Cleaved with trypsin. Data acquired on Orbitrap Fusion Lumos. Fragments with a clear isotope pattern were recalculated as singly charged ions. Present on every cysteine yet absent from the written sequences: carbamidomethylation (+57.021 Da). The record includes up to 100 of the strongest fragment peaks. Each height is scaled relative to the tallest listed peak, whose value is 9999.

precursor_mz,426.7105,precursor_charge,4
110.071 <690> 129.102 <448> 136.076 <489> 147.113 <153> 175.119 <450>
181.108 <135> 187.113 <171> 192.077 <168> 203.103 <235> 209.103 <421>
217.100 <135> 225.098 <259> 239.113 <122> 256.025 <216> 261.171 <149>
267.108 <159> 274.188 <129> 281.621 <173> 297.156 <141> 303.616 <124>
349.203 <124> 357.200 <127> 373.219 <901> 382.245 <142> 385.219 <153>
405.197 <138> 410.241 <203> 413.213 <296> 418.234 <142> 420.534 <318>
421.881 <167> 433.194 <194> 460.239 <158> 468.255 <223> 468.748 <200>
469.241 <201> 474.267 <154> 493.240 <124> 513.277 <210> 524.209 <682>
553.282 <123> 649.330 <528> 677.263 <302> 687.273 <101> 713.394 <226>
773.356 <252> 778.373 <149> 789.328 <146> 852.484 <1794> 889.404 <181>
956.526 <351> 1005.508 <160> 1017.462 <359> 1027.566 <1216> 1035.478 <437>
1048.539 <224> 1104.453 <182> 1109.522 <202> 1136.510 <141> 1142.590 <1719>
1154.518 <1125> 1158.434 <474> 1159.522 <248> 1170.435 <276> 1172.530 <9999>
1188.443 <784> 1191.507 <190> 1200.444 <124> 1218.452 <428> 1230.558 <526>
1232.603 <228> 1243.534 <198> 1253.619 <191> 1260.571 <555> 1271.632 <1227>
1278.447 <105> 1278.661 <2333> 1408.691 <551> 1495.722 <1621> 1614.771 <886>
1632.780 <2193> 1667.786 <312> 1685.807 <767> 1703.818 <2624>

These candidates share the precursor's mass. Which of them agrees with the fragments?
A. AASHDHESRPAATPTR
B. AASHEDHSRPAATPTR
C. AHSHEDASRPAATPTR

Answer: C

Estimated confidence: 0.99
Assignments: 1703.82 -> precursor; 1632.78 -> y15; 1142.59 -> y11; 1495.72 -> y14; 1271.63 -> y12; 1027.57 -> y10; 373.22 -> y3; 1614.77 -> y15-H2O; 110.07 -> immonium H; 1408.69 -> y13; 1230.56 -> b12; 175.12 -> y1; 209.10 -> b2; 956.53 -> y9; 677.26 -> b6; 1159.52 -> b11; 713.39 -> y7; 433.19 -> b4; 1253.62 -> y12-H2O; 281.62 -> b5²⁺; 187.11 -> y3²⁺; 474.27 -> y4; 405.20 -> a4; 217.10 -> b4²⁺; 181.11 -> a2; 357.20 -> y7²⁺